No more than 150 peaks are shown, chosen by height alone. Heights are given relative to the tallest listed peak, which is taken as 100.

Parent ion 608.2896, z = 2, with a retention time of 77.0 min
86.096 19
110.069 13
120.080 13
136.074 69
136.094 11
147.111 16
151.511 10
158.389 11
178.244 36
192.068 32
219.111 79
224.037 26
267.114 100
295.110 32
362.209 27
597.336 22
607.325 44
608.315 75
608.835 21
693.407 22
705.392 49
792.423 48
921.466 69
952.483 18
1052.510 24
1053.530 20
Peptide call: YMESPFVNTK
Certainty: 0.99
Modifications: none
Molecular formula: C55H82N12O17S
Mass error: +0.4 ppm
Share of listed intensity explained: 46%
Order not shown by the fragments: P5-T9
Marked peaks:
F immonium	120.080
Y immonium	136.074
y1	147.111
a2	267.114
b2	295.110
y6	705.392
y7	792.423
y8	921.466
y9	1052.510

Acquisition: Cleaved with trypsin. Spectra were acquired by HCD fragmentation.